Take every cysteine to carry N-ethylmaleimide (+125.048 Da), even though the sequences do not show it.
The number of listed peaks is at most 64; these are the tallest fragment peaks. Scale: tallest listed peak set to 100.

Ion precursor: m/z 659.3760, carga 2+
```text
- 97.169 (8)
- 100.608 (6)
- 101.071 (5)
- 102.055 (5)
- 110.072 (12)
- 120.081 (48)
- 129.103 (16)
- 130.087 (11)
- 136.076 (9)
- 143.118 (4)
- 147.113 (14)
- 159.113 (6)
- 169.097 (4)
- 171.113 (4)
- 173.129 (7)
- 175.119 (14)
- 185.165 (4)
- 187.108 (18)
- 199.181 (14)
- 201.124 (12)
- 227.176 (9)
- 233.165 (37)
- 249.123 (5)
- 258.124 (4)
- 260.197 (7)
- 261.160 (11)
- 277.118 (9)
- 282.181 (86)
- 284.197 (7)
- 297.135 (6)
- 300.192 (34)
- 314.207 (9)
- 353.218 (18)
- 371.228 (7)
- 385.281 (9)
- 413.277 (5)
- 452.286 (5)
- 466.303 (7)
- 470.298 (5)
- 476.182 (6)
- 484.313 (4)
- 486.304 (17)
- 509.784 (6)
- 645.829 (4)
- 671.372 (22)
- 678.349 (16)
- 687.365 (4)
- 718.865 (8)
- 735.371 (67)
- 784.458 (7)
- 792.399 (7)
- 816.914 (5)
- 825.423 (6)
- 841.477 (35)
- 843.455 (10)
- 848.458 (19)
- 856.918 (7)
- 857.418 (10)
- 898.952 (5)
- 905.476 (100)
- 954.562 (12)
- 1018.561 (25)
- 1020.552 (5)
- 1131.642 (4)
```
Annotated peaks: 147.113 [y1]; 260.197 [y2]; 678.349 [y6]; 735.371 [y7]; 848.458 [y8]; 905.476 [y9]; 1018.561 [y10]; 509.784 [y10++]; 1131.642 [y11]; 187.108 [b2]; 300.192 [b3]; 413.277 [b4]; 470.298 [b5]; 129.103 [y1-H2O]; 130.087 [y1-NH3]; 671.372 [y7-CH4SO]; 784.458 [y8-CH4SO]; 841.477 [y9-CH4SO]; 954.562 [y10-CH4SO]; 169.097 [b2-H2O]; 282.181 [b3-H2O]; 452.286 [b5-H2O]; 159.113 [a2]; 385.281 [a4]; 143.118 [internal LG-CO]; 171.113 [internal LG]; 173.129 [internal SL-CO]; 199.181 [internal LL-CO]; 201.124 [internal SL]; 227.176 [internal LL]; 284.197 [internal LLG]; 314.207 [internal SLL]; 371.228 [internal SLLG]
Best candidate: VSLLGLGGM(+15.99)DVLK
Est. probability: 99%
Mods: oxidation on M9
Chemical formula: C58H104N14O18S
Bond coverage: 8 of 12
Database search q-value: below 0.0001
Measured neutral mass: 1316.737 Da

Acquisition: The specimen is from Drosophila melanogaster. Sample conditions: strain: S2R+; material: cells; genotype: control knockdown (lacZ dsRNA). The digest was prepared with trypsin. Spectra were recorded on Q Exactive Plus using HCD fragmentation.